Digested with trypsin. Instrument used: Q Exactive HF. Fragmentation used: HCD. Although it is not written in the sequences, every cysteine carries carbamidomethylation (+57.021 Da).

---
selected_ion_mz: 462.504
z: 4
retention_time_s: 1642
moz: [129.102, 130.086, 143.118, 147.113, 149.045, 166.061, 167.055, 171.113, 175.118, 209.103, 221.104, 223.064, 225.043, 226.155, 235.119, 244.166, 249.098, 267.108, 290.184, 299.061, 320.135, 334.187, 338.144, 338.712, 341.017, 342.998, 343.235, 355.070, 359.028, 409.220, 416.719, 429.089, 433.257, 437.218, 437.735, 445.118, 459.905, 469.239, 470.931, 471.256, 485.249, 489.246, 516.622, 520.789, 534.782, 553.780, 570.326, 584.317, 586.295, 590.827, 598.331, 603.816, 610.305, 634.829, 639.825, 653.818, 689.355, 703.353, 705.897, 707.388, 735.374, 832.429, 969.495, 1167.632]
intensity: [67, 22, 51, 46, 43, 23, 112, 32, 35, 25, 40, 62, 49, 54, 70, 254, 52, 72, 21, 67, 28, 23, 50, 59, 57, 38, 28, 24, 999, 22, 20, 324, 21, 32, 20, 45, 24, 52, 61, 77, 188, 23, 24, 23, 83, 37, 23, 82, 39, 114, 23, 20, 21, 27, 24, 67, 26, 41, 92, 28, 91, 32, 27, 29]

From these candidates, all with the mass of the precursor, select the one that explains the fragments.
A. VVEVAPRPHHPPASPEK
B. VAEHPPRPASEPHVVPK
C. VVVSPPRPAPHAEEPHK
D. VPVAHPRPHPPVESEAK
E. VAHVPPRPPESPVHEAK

B (VAEHPPRPASEPHVVPK). In terms of matched b and y ions, the counts are 1 for A, 14 for B, 2 for C, 2 for D and 4 for E.

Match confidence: 99%
Peak assignments:
* 129.10 = y1-H2O
* 130.09 = y1-NH3
* 143.12 = a2
* 147.11 = y1
* 171.11 = b2
* 226.16 = y2-H2O
* 244.17 = y2
* 290.18 = y5^2
* 320.14 = int. AEH-H2O
* 334.19 = int. PHV
* 338.14 = int. AEH
* 338.71 = y6^2
* 343.24 = y3
* 409.22 = a4
* 433.26 = int. PHVV
* 437.22 = b4
* 437.74 = y16^4
* 469.24 = b13^3
* 470.93 = y13^3
* 516.62 = y14^3
* 586.30 = b11^2
* 634.83 = b12^2
* 703.35 = b13^2
* 705.90 = y13^2